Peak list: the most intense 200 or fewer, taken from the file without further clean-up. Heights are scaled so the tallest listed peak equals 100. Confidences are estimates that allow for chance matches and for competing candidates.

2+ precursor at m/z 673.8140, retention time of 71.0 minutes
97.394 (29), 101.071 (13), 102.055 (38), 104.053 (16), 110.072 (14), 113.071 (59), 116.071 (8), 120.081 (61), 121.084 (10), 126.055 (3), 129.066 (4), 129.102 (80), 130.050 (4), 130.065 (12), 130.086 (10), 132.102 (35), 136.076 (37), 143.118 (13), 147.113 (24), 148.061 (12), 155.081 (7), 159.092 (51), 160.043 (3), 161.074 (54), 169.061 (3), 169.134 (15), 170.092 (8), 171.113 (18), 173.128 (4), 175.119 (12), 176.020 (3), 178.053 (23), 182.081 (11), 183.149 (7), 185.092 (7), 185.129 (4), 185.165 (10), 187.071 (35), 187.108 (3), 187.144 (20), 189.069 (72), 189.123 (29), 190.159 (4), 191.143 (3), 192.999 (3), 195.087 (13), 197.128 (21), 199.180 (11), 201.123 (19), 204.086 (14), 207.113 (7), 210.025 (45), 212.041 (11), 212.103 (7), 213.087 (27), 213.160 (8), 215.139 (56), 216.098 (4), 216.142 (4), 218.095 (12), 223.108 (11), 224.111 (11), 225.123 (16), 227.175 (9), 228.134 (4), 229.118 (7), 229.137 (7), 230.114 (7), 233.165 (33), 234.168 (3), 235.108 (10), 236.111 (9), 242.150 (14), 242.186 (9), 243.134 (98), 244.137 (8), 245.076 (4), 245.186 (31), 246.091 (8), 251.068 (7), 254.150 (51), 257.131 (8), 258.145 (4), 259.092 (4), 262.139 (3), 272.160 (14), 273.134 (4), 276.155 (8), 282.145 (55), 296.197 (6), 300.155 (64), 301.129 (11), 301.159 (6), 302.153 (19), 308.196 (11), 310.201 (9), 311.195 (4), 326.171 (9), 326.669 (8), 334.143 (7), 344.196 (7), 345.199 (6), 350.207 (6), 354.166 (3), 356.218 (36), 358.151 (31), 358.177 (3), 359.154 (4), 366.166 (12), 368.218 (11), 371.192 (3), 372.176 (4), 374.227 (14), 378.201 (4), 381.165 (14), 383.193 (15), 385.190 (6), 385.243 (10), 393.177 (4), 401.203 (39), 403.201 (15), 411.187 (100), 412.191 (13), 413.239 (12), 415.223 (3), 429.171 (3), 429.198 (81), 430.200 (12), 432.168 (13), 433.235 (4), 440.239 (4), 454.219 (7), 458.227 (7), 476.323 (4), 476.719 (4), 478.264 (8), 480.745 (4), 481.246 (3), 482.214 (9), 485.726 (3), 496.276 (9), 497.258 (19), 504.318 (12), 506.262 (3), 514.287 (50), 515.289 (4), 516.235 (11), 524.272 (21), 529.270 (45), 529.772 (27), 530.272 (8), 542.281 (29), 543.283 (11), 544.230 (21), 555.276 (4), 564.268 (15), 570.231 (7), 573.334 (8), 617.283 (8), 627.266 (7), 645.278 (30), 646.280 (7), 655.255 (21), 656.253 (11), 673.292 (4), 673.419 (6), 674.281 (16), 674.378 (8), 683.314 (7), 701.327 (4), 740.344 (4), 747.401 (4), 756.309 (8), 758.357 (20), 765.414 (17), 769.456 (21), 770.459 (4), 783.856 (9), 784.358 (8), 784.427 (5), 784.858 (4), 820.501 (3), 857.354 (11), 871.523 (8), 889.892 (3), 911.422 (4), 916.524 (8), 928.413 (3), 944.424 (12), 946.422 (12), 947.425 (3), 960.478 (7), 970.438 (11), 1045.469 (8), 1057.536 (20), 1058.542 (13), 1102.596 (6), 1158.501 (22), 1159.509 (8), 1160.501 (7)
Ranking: {"GMLTWGHYPDLG": "90%"}
PTMs: none; Monoisotopic mass: 1345.6125 Da; Error: +0.7 ppm; Matched intensity: 16%; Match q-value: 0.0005; From protein: Alpha-glucosidase (PLOB_00004535, A0ABN8N9R5); Peptide ends: one end was not made by the enzyme; Order not shown by the fragments: G1-M2, W5-G6, P9-D10, L11-G12
Peak assignments: 189.069 b2 | 161.074 a2 | 159.092 Imm-W | 401.203 y4 | 136.076 Imm-Y | 189.123 y2 | 1158.501 b10 | 302.153 b3 | 171.113 y2-H2O | 104.053 Imm-M | 383.193 y4-H2O | 403.201 b4 | 564.268 y5 | 110.072 Imm-H | 946.422 b8 | 944.424 y8 | 1045.469 y9 | 1159.509 b10 isotope | 683.314 y6-H2O | 385.190 b4-H2O | 701.327 y6 | 928.413 b8-H2O | 947.425 b8 isotope

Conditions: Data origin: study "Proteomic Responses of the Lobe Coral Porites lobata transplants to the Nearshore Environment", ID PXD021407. The sample was prepared from Porites lobata. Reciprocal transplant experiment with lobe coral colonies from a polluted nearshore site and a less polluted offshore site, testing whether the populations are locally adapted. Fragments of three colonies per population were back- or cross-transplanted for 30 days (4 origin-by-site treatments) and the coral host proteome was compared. Digestion was done with trypsin. Tandem mass spectra were obtained on Q Exactive by means of HCD fragmentation.